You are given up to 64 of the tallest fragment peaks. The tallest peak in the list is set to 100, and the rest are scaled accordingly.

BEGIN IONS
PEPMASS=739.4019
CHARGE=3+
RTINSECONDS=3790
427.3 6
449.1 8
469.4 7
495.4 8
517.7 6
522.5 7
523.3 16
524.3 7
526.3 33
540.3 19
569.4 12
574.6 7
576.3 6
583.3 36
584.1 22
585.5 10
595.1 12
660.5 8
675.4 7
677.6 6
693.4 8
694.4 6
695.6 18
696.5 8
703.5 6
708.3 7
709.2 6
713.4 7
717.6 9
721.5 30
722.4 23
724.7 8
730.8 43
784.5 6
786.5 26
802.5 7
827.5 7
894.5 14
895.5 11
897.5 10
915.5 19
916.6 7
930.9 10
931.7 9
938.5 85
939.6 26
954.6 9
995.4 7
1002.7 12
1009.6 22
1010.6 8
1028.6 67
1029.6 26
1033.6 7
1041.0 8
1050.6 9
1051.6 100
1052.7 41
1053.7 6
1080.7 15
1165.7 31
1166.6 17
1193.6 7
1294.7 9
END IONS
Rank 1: R[+10.0083]SGLNYTILHPGALTNAAGSGK[+8.0142]
Match probability: 0.99
Modifications: a heavy SILAC label on R1 and a heavy SILAC label on K22
Formula: C83[13C]12H156N24[15N]6O30
Theoretical neutral mass: 2215.1828 Da
Mass error: +0.5 ppm
Intensity explained: 42%
Bond coverage: 9 of 21
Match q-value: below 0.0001
Source protein: Uncharacterized protein (NWMN_2048, A0A0H3KI18)
Protein positions: 143-164
Organism: Staphylococcus aureus
Observed mass: 2215.184 Da
Fragment assignments: {"427.3": "y5", "713.4": "y8", "954.6": "y11", "1051.6": "y12", "526.3": "y12++", "595.1": "y13++", "802.5": "b7", "915.5": "b8", "1028.6": "b9", "1165.7": "b10", "583.3": "b10++", "660.5": "b12++", "930.9": "b18++", "1033.6": "y12-H2O", "784.5": "b7-H2O", "916.6": "b8 isotope", "1029.6": "b9 isotope", "1052.7": "y12 isotope", "1166.6": "b10 isotope"}

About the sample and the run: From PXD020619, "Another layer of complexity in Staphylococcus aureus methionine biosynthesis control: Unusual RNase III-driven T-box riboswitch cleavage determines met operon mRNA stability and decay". The sample material stems from Staphylococcus aureus subsp. aureus str. Newman. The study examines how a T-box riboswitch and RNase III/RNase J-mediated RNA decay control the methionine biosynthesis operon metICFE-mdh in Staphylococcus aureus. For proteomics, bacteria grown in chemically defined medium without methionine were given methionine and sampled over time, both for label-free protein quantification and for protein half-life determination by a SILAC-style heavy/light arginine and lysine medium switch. Proteolytic enzyme: trypsin. Fragmented by CID. Fragment tolerance: 0.5 m/z.